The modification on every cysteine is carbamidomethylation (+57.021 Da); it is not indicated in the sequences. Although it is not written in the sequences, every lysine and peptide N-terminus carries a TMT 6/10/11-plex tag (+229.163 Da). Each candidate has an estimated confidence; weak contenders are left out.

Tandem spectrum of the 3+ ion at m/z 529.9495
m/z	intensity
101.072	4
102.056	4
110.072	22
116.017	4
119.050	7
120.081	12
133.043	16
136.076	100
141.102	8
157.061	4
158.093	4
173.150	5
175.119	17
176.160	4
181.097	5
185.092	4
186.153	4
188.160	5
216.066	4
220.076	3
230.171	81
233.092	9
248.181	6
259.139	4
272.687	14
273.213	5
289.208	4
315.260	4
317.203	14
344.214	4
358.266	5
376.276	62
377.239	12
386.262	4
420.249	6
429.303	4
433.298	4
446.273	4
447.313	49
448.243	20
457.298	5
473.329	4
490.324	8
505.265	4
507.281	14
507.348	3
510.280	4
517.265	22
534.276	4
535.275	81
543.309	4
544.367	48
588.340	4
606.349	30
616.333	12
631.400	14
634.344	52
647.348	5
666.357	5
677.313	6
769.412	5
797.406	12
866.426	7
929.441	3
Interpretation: SMSVYCSPAK (99%)
Molecular formula: C63[13C]8H116N14[15N]2O20S2; Precursor error: +4.1 ppm; Matched intensity: 74%; Source protein: Sarcoplasmic/endoplasmic reticulum calcium ATPase 1 (Atp2a1, Q8R429); Protein positions: 493-502; Protein's organism: Mus musculus; Observed mass: 1586.827 Da
Peaks accounted for: 133.043 = imm C(cam), 136.076 = imm Y, 185.092 = internal-SP, 230.171 = intact tag, 272.687 = y3++, 289.208 = a1, 317.203 = b1, 358.266 = y1-H2O, 376.276 = y1, 420.249 = a2, 429.303 = y2-H2O, 447.313 = y2, 448.243 = b2, 507.281 = a3, 517.265 = b3-H2O, 535.275 = b3, 544.367 = y3, 606.349 = a4, 616.333 = b4-H2O, 631.400 = y4, 634.344 = b4, 769.412 = a5, 797.406 = b5

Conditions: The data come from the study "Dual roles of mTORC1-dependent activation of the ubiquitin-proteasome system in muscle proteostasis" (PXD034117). Sampled organism(s): Mus musculus. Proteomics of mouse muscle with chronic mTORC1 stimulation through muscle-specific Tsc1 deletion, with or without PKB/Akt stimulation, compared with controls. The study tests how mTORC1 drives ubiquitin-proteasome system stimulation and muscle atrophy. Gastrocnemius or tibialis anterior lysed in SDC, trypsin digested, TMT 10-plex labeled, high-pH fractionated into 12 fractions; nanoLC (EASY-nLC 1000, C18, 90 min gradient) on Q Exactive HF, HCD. Conditions of this sample: material: skeletal muscle. The proteins had been digested by trypsin. MS used: Q Exactive HF.